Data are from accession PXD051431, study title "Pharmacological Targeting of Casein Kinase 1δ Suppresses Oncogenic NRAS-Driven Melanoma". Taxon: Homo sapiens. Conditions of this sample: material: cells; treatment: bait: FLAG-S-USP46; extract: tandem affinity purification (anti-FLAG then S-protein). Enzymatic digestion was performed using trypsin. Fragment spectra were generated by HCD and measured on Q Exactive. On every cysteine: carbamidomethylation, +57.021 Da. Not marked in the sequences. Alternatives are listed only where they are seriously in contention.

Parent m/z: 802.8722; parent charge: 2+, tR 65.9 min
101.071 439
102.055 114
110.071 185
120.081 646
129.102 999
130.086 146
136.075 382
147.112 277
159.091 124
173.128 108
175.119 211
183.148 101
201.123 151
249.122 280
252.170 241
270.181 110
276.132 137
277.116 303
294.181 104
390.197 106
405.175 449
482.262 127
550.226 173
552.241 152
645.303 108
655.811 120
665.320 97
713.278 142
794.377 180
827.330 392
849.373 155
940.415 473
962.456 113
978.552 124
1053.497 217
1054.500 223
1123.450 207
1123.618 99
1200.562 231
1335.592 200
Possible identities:
#1 FEQFIINYCNEK - almost certain, 99%
Elemental formula: C73H105N17O22S
Calculated monoisotopic mass: 1603.7341 Da
Precursor mass error: -2.6 ppm
Matched intensity: 70%
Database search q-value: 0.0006
Precursor neutral mass: 1603.730 Da
Order not shown by the fragments: F1-E2, N7-Y8, N10-E11
Fragment annotation: 101.071 = imm Q, 102.055 = imm E, 120.081 = imm F, 129.102 = y1-H2O, 130.086 = y1-NH3, 136.075 = imm Y, 147.112 = y1, 249.122 = a2, 276.132 = int. QF, 277.116 = b2, 390.197 = y3, 405.175 = b3, 550.226 = y4, 552.241 = b4, 655.811 = y10-H2O++, 665.320 = b5, 827.330 = y6, 940.415 = y7, 1053.497 = y8, 1054.500 = y8 iso1, 1200.562 = y9